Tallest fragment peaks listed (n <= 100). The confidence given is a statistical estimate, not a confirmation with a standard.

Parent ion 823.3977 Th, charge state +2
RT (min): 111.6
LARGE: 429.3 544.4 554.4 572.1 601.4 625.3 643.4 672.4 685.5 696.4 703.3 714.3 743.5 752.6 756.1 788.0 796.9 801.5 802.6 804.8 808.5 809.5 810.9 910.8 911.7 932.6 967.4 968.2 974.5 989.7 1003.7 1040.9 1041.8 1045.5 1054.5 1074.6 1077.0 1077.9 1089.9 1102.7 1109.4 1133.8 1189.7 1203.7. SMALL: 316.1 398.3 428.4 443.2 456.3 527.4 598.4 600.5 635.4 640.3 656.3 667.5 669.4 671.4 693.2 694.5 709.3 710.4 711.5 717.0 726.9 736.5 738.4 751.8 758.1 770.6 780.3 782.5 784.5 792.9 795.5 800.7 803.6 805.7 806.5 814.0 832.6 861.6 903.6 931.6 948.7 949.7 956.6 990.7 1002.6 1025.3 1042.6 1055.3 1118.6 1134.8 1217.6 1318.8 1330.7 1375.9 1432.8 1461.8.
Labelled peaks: {"y2": 316.1, "y3": 429.3, "b6": 443.2, "y4-17": 527.4, "y4": 544.4, "b7-18": 554.4, "y5": 601.4, "b8-18": 625.3, "b8": 643.4, "y6": 672.4, "b9-18": 696.4, "b9": 714.3, "y14(2+)": 717.0, "y15-18(2+)": 743.5, "y15(2+)": 752.6, "y16(2+)": 788.0, "y7-18": 801.5, "y7-18 M+1": 802.6, "b10-18": 809.5, "y8": 932.6, "b11-18": 956.6, "b11": 974.5, "y9": 1003.7, "b12": 1045.5, "y10": 1074.6, "b13": 1102.7, "y11": 1203.7, "b14": 1217.6, "y12": 1318.8, "b15": 1330.7, "y14": 1432.8, "b16": 1461.8}
First choice: AAAGGDEAAIFAGDLMR[Label:13C(6)15N(4)]
Posterior probability: 99%
Molecular formula: C63[13C]6H110N16[15N]4O24S; Calculated monoisotopic mass: 1644.7805 Da; Precursor error: +0.2 ppm; Backbone bonds with an ion: 14 of 16; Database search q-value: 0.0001; Source protein: Peptide chain release factor 1 (prfA, A6QIW2); Position in protein: 116-132; Organism: Staphylococcus aureus; Neutral mass: 1644.781 Da; Order taken from the database: I10-F11

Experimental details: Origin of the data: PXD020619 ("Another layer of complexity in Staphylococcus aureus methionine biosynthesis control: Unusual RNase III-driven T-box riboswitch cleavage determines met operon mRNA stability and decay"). Species of origin: Staphylococcus aureus subsp. aureus str. Newman. Digestion: trypsin. Tandem mass spectra were obtained by CID. Expect fragment mass errors of up to 0.5 m/z.